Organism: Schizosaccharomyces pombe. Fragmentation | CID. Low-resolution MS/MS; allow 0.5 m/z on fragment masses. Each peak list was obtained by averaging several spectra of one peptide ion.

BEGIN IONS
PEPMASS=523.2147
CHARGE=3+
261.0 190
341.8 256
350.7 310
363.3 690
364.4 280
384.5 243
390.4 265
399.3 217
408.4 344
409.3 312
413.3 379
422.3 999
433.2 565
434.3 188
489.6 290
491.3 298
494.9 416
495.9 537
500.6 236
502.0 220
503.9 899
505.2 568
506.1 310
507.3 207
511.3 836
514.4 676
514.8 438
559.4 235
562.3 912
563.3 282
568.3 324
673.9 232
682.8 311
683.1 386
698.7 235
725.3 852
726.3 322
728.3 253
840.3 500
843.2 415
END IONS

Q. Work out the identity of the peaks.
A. [(433.2, "y4"), (562.3, "y5"), (725.3, "y6"), (363.3, "y6++"), (840.3, "y7"), (502.0, "y8++"), (698.7, "y12++"), (728.3, "b7"), (422.3, "b8++"), (503.9, "b9++"), (568.3, "b10++"), (683.1, "b12++"), (559.4, "b10-H2O++"), (673.9, "b12-H2O++"), (434.3, "y4 iso1"), (563.3, "y5 iso1"), (726.3, "y6 iso1")]

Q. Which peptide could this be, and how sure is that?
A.
1. GDGHTPYDYENDGK, probability 0.99

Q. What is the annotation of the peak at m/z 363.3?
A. The peak at m/z 363.3 is the ion y6++, which here means the last 6 residues (YENDGK), charge 2+.

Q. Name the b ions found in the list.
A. b7, b8, b9, b10 and b12.

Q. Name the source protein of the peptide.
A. L-type lectin-like domain-containing protein C126.08c (SPCC126.08c, O94401), residues 152 to 165.

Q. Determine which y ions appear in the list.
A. y4, y5, y6, y7, y8 and y12.